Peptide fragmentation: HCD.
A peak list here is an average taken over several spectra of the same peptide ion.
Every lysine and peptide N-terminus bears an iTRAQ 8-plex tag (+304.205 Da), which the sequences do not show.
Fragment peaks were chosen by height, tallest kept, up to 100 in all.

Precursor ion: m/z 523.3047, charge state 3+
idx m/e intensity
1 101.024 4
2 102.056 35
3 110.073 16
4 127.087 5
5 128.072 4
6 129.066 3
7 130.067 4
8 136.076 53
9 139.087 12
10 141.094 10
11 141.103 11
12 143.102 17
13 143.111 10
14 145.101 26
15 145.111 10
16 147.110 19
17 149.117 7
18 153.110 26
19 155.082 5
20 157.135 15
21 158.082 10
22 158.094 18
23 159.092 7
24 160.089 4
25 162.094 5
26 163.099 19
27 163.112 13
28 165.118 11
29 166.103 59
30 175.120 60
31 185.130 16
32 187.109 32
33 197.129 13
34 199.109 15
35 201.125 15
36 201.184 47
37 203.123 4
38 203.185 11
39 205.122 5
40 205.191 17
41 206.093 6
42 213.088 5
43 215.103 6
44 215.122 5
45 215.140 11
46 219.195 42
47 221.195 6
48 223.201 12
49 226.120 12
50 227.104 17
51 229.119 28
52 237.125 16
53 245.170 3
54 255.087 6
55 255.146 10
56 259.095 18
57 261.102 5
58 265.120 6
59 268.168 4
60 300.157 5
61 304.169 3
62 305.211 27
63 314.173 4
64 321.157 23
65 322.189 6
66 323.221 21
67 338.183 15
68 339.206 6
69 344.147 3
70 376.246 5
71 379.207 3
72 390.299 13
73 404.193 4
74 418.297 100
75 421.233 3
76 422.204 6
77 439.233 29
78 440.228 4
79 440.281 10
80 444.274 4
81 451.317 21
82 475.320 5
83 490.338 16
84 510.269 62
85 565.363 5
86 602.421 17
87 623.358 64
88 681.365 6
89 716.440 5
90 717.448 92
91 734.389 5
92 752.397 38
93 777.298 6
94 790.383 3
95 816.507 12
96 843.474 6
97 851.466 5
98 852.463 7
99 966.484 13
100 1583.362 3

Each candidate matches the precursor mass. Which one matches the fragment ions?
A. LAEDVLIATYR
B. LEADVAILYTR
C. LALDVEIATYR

Option C.

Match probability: 99%
Interpreted peaks:
- 102.056: imm. E
- 136.076: imm. Y
- 158.094: y(1)-NH3
- 175.120: y(1)
- 300.157: int ALD
- 305.211: whole tag
- 314.173: int EIA
- 321.157: y(2)-NH3
- 338.183: y(2)
- 344.147: int DVE
- 390.299: a(1)
- 418.297: b(1)
- 422.204: y(3)-NH3
- 439.233: y(3)
- 510.269: y(4)
- 602.421: b(3)
- 623.358: y(5)
- 717.448: b(4)
- 734.389: y(6)-H2O
- 752.397: y(6)
- 816.507: b(5)
- 851.466: y(7)
- 966.484: y(8)